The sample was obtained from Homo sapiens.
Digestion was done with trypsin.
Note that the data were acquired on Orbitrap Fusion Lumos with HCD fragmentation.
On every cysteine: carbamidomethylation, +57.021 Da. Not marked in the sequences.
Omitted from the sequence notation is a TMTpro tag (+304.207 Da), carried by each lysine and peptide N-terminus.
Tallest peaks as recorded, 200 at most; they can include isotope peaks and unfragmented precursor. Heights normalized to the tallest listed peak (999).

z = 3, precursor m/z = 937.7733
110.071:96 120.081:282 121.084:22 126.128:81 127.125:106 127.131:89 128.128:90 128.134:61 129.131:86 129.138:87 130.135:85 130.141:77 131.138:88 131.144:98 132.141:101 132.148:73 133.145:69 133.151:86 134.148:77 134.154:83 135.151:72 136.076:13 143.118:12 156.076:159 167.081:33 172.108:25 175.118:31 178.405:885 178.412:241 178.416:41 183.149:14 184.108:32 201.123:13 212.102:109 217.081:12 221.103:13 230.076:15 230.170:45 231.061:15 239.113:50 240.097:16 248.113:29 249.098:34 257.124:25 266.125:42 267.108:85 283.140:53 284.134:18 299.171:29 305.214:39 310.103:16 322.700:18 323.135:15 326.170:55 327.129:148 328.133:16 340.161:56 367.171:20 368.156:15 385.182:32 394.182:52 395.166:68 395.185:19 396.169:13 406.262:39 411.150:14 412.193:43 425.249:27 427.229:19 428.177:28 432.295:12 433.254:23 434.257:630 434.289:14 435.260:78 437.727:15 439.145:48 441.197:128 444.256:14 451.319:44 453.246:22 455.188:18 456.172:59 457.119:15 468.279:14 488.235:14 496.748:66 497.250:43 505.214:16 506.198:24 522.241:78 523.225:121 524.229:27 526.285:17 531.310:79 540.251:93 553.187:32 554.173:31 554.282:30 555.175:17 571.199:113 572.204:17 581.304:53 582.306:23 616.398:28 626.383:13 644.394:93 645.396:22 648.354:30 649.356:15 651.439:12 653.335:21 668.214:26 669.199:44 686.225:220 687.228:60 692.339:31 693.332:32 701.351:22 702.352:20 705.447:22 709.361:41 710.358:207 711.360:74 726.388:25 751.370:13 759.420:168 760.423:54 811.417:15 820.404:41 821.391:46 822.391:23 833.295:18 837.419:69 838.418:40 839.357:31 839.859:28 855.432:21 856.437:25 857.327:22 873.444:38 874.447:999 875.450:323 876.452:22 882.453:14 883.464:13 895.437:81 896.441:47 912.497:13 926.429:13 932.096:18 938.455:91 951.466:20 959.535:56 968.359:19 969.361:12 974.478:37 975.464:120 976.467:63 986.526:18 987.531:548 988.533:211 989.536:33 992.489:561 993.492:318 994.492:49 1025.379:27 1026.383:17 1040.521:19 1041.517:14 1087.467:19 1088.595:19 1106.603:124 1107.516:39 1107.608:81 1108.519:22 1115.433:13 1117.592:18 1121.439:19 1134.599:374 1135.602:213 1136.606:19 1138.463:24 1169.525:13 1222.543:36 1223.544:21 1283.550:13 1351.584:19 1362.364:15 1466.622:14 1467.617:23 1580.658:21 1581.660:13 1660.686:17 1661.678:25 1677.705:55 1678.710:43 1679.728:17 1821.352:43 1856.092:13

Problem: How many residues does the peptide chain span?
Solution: Length: 22 residues.

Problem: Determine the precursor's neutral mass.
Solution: Subtract 1.00728 from the m/z and multiply the result by 3: 2810.298 Da.

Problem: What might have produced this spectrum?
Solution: EPLDDLFPNDEDDPGQGIQQQH - 0.99

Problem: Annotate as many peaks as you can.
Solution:
b5	874.45
b1	434.26
y9	992.49
b6	987.53
b7	1134.60
b5+i	875.45
y9+i	993.49
imm. F	120.08
PNDEDD internal	686.23
b7+i	1135.60
b6+i	988.53
y6	710.36
b4	759.42
y1	156.08
PND internal	327.13
PLDD internal	441.20
a7	1106.60
y4-NH3	523.23
y9-NH3	975.46
PNDED internal	571.20
PN internal	212.10
tag reporter	127.13
tag reporter	132.14
tag reporter	131.14
imm. H	110.07
y4	540.25
b3	644.39
tag reporter	128.13
tag reporter	127.13
tag reporter	131.14
tag reporter	129.14
tag reporter	133.15
tag reporter	129.13
tag reporter	130.14
y2-NH3	267.11
tag reporter	134.15
a7+i	1107.61
tag reporter	126.13
y8	895.44
b2	531.31
b1+i	435.26
y4-H2O	522.24
tag reporter	130.14
tag reporter	134.15
y6+i	711.36
tag reporter	132.15
tag reporter	135.15
tag reporter	133.15
y3-NH3	395.17
y9^2	496.75
y9-NH3+i	976.47
tag reporter	128.13
PNDEDD internal+i	687.23
PNDE internal	456.17
a6	959.54
PGQG internal	340.16
y15	1677.71
PLD internal	326.17
b4+i	760.42
PGQGIQ internal	581.30
PGQ internal	283.14
y3-H2O	394.18
y9+2i	994.49
y8+i	896.44
y7-NH3	821.39
y9^2+i	497.25
y3	412.19
y15+i	1678.71
y2-H2O	266.13
y10	1107.52
a1	406.26
whole tag	305.21
y11	1222.54
b6+2i	989.54
PN-CO internal	184.11
QQQ internal	385.18
y6-NH3	693.33
y15^2	839.36
PLDDL internal	554.28
QGI internal	299.17
y15^2+i	839.86
a3	616.40
y4-NH3+i	524.23
y15-NH3+i	1661.68
QQ internal	257.12
b5-H2O	856.44
y13+i	1467.62
y7-NH3+i	822.39
PGQGIQ internal+i	582.31
PLDDLF internal	701.35
imm. F+i	121.08
b3+i	645.40
y10+i	1108.52
PGQGI internal	453.25
b5+2i	876.45
y14	1580.66
y11+i	1223.54
y5	653.34
PLDDLF internal+i	702.35
y3-H2O+i	395.19
b7+2i	1136.61
QGIQ internal	427.23
y12	1351.58
precursor-NH3^3	932.10
y2	284.13
y15-NH3	1660.69
PNDED internal+i	572.20
PND internal+i	328.13
DD internal	231.06
ND internal	230.08
y13	1466.62
y9-NH3^2	488.24
y14+i	1581.66
b3-H2O	626.38
y3-NH3+i	396.17

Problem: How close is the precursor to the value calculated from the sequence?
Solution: The m/z calculates to 937.7725, so the error is +0.9 ppm.

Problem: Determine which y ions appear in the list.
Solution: y1, y2, y3, y4, y5, y6, y8, y9, y10, y11, y12, y13, y14 and y15.

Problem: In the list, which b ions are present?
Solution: b1, b2, b3, b4, b5, b6 and b7.

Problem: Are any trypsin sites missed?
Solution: Missed sites: 0.